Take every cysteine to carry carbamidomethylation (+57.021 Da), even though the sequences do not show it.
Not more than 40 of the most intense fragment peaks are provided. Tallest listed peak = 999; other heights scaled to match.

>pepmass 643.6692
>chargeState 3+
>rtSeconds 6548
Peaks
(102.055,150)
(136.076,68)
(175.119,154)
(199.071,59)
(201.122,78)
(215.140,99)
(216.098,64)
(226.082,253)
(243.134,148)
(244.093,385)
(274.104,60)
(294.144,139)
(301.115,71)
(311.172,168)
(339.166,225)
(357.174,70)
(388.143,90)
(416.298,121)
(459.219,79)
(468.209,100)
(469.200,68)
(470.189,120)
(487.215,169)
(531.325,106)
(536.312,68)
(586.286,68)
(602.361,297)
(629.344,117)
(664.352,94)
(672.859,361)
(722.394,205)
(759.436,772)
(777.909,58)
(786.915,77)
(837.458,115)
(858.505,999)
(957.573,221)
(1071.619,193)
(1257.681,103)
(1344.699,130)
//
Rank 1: no peptide assigned

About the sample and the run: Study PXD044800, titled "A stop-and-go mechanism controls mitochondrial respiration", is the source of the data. Sample from Saccharomyces cerevisiae. The sample: material: mitochondria. The sample was digested using trypsin. Data were collected on Orbitrap Exploris 480.